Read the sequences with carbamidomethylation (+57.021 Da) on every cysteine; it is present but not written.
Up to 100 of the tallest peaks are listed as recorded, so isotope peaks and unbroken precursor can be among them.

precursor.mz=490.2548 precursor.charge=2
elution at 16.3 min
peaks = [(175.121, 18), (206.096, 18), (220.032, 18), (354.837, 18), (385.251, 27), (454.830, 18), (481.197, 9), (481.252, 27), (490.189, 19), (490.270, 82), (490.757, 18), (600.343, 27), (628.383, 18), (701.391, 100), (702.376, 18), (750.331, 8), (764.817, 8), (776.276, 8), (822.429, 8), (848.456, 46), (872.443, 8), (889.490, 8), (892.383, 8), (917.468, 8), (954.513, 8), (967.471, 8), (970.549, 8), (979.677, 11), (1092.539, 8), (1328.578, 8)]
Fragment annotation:
m/z 175.121: y1
m/z 385.251: y3
m/z 600.343: y5
m/z 701.391: y6
m/z 848.456: y7
m/z 481.252: parent-H2O²⁺
Sequence: MFTSQLPR
Confidence: 99%
Modifications: none | Molecular formula: C43H70N12O12S | Monoisotopic mass: 978.4957 Da | Precursor error: -0.7 ppm | Intensity explained: 41% | Precursor neutral mass: 978.495 Da

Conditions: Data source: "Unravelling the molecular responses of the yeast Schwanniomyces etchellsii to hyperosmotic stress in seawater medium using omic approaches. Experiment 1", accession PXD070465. Sample details: organism: Schwanniomyces etchellsii; strain: CECT 11406; material: yeast cells. Proteins were proteolysed with trypsin. Source instrument: TripleTOF 6600+.